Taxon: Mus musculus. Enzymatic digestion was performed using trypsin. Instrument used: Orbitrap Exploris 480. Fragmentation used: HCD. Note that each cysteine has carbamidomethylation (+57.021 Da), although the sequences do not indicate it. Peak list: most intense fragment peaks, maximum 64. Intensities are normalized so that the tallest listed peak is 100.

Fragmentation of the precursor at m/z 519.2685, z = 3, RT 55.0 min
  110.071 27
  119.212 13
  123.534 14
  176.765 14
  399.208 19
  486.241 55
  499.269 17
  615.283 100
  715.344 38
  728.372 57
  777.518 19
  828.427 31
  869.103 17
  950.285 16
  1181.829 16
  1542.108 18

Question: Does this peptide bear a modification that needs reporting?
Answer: No, none.

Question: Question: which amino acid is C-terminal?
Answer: Arginine [R].

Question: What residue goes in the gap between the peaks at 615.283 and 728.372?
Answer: Gap: 113.089 | Match: leucine or isoleucine (L/I) | Residue mass: 113.084

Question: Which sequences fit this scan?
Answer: HTLFSELLESSHR - 0.99

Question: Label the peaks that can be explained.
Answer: 110.071 is immonium H | 399.208 is y3 | 486.241 is y4 | 499.269 is b4 | 615.283 is y5 | 715.344 is b6 | 728.372 is y6 | 828.427 is b7

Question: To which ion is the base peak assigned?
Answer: Ion y5 is the peak at m/z 615.283: the last 5 residues (ESSHR), charge 1+.

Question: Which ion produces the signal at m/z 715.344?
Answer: That's b6 at m/z 715.344, in other words the first 6 residues (HTLFSE), charge 1+.

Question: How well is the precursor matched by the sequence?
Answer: Theoretical m/z 519.2670; mass error +3.0 ppm.

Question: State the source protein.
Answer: Neuroblastoma amplified sequence (Nbas, E9Q411), residues 2142 to 2154.